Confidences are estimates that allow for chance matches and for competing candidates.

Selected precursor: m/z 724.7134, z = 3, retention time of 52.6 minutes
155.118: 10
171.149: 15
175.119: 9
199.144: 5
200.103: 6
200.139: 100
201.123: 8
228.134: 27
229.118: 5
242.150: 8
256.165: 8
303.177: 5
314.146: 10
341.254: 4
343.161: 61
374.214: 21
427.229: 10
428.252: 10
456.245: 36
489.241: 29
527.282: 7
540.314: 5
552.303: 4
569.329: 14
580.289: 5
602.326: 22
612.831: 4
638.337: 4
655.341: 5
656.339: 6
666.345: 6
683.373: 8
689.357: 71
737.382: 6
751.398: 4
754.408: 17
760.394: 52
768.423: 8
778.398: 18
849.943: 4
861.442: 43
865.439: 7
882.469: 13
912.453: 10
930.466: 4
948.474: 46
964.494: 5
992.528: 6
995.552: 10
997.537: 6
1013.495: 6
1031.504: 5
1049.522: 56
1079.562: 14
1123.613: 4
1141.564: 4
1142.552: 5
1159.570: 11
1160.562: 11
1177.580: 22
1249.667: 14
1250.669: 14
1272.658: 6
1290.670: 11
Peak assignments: 175.119 y1+ | 303.177 y2+ | 374.214 y3+ | 489.241 y4+ | 602.326 y5+ | 689.357 y6+ | 760.394 y7+ | 861.442 y8+ | 948.474 y9+ | 1049.522 y10+ | 1177.580 y11+ | 1290.670 y12+ | 228.134 b2+ | 343.161 b3+ | 456.245 b4+ | 569.329 b5+ | 683.373 b6+ | 754.408 b7+ | 882.469 b8+ | 995.552 b9+ | 1123.613 b10+ | 930.466 y9-H2O+ | 1031.504 y10-H2O+ | 1159.570 y11-H2O+ | 1160.562 y11-NH3+ | 580.289 y11-H2O++ | 1272.658 y12-H2O+ | 849.943 y16-H2O++ | 964.494 y18-NH3++ | 666.345 b6-NH3+ | 737.382 b7-NH3+ | 865.439 b8-NH3+ | 200.139 a2+ | 428.252 a4+ | 200.103 internal AQ | 201.123 internal SI | 229.118 internal ID | 242.150 internal QL | 314.146 internal NAQ | 427.229 internal INAQ
Rank 1: [Carbamidomethyl]-GIDIINAQLQTSTASIDAQR
Estimated confidence: 0.45
Not ruled out: GID[Carbamidomethyl]IINAQLQTSTASIDAQR (0.05); something unlisted (0.50)
Same sequence; the site is what is uncertain.
Observed mass: 2171.118 Da

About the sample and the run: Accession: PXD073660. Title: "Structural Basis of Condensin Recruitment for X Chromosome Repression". The sample was obtained from Caenorhabditis elegans. The study asks how the C. elegans dosage compensation condensin IDC is recruited to the X chromosomes and identifies SDC-3 as an adaptor binding the DPY-27 elbow. Purified recombinant condensin IDC subcomplexes and SDC-3 fragments were cross-linked with BS3 and analysed by cross-linking mass spectrometry to support cryo-EM structural modelling. Recombinant proteins cross-linked with 0.5 mM BS3, cross-linked bands excised from SDS-PAGE, in-gel trypsin digest; Vanquish Neo with 50 cm µPAC Neo column, 60 min gradient; Orbitrap Ascend DDA, stepped HCD. Experimental condition: treatment: BS3 cross-linking; dose: 0.5 mM BS3; extract: in-gel trypsin digest of cross-linked bands. The digesting enzyme was trypsin. Spectra were acquired on Orbitrap Ascend.